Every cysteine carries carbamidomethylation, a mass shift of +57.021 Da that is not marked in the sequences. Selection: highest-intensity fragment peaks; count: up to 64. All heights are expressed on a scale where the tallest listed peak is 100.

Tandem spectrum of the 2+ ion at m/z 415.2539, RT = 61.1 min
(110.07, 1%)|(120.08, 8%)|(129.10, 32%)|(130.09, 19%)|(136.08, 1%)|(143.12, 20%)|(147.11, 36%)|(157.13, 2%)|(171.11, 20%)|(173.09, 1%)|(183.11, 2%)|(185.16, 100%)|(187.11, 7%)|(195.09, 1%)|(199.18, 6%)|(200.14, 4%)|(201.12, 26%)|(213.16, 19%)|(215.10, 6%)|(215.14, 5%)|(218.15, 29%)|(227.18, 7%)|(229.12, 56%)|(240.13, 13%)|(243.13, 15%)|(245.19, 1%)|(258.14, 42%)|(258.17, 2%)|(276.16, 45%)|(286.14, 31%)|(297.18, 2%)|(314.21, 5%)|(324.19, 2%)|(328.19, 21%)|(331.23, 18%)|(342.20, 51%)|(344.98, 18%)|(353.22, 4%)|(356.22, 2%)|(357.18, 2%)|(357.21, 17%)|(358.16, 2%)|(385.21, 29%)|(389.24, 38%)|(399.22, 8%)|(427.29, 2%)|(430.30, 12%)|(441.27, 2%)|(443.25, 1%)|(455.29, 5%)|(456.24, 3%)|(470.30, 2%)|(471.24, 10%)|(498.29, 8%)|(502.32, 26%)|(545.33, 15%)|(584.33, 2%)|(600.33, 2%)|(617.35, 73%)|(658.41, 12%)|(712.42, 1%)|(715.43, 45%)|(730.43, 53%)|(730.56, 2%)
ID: VLDLLEK
Reliability: 0.50
Could also be: VLDLIEK, 0.50
Precursor neutral mass: 828.493 Da
Peak assignments (first sequence):
(110.07, 1%) [unassigned]|(120.08, 8%) [unassigned]|(129.10, 32%) [y1-18]|(130.09, 19%) [y1-17]|(136.08, 1%) [unassigned]|(143.12, 20%) [unassigned]|(147.11, 36%) [y1]|(157.13, 2%) [unassigned]|(171.11, 20%) [unassigned]|(173.09, 1%) [unassigned]|(183.11, 2%) [unassigned]|(185.16, 100%) [a2]|(187.11, 7%) [unassigned]|(195.09, 1%) [unassigned]|(199.18, 6%) [int(LL-28)]|(200.14, 4%) [unassigned]|(201.12, 26%) [int(LD-28)]|(213.16, 19%) [b2]|(215.10, 6%) [unassigned]|(215.14, 5%) [int(LE-28)]|(218.15, 29%) [unassigned]|(227.18, 7%) [int(LL)]|(229.12, 56%) [int(LD)]|(240.13, 13%) [unassigned]|(243.13, 15%) [int(LE)]|(245.19, 1%) [unassigned]|(258.14, 42%) [y2-18]|(258.17, 2%) [unassigned]|(276.16, 45%) [y2]|(286.14, 31%) [unassigned]|(297.18, 2%) [unassigned]|(314.21, 5%) [unassigned]|(324.19, 2%) [unassigned]|(328.19, 21%) [b3]|(331.23, 18%) [unassigned]|(342.20, 51%) [int(LDL)]|(344.98, 18%) [unassigned]|(353.22, 4%) [unassigned]|(356.22, 2%) [int(LLE)]|(357.18, 2%) [unassigned]|(357.21, 17%) [unassigned]|(358.16, 2%) [unassigned]|(385.21, 29%) [unassigned]|(389.24, 38%) [y3]|(399.22, 8%) [unassigned]|(427.29, 2%) [unassigned]|(430.30, 12%) [unassigned]|(441.27, 2%) [b4]|(443.25, 1%) [unassigned]|(455.29, 5%) [int(LDLL)]|(456.24, 3%) [unassigned]|(470.30, 2%) [unassigned]|(471.24, 10%) [int(DLLE)]|(498.29, 8%) [unassigned]|(502.32, 26%) [y4]|(545.33, 15%) [unassigned]|(584.33, 2%) [unassigned]|(600.33, 2%) [unassigned]|(617.35, 73%) [y5]|(658.41, 12%) [unassigned]|(712.42, 1%) [y6-18]|(715.43, 45%) [unassigned]|(730.43, 53%) [y6]|(730.56, 2%) [unassigned]
Probably mixed in: LGLDVIAK/2 at m/z 414.76, with b2 at 171.11; y2 at 218.15; y3 at 331.23; b4 at 399.22; y4 at 430.30; b5 at 498.29; y5 at 545.33; y6 at 658.41; y7 at 715.43

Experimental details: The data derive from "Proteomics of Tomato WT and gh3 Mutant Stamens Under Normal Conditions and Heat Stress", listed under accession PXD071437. Sample: Solanum lycopersicum. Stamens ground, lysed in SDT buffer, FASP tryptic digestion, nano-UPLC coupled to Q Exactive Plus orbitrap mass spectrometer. The sample was digested using trypsin.